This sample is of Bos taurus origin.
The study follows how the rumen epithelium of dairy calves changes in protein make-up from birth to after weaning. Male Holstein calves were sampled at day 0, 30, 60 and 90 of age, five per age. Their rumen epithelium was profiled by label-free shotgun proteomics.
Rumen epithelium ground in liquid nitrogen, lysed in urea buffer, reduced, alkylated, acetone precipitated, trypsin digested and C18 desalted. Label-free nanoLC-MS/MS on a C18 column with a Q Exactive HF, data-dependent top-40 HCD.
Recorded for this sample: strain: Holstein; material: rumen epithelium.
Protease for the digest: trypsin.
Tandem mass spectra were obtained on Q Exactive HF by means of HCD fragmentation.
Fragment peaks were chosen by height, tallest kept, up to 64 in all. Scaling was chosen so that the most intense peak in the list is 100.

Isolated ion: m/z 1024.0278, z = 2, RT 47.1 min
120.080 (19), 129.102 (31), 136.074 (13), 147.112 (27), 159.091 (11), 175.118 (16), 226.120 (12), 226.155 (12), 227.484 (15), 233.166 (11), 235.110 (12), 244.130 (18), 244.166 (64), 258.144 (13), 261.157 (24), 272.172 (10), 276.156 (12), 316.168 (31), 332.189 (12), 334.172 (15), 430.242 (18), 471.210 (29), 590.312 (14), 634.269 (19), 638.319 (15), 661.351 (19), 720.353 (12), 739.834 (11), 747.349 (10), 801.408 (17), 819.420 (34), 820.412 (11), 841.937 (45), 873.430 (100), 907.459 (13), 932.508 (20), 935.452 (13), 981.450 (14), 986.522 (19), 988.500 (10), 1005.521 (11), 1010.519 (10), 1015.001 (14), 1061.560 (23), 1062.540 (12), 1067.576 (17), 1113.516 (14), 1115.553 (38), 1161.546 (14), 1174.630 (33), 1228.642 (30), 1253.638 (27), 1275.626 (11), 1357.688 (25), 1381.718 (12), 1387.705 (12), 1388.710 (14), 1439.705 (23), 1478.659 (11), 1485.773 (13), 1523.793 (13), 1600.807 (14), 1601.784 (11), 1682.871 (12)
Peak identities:
120.080 imm F
129.102 y1-18
147.112 y1
235.110 int(SF)
244.130 int(DK)
258.144 y2-18
276.156 y2
316.168 b3-18
334.172 b3
590.312 y5
661.351 y6
801.408 b7-18
819.420 b7
873.430 y8
932.508 b8
986.522 y9
1061.560 b9
1115.553 y10
1174.630 b10
1228.642 y11
1357.688 y12
1485.773 y13
1600.807 y14
Possible sequences: {"VSFLDKEIEIPDASQVEK": "very high"}
Mods: none
Chemical formula: C91H147N21O32
Monoisotopic mass: 2046.0521 Da
Precursor error: -5.4 ppm
Backbone bonds with an ion: 12 of 17
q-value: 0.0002
Protein's organism: Bos taurus
Measured neutral mass: 2046.041 Da
Stretches of unproven order: V1-F3, P11-D12, S14-V16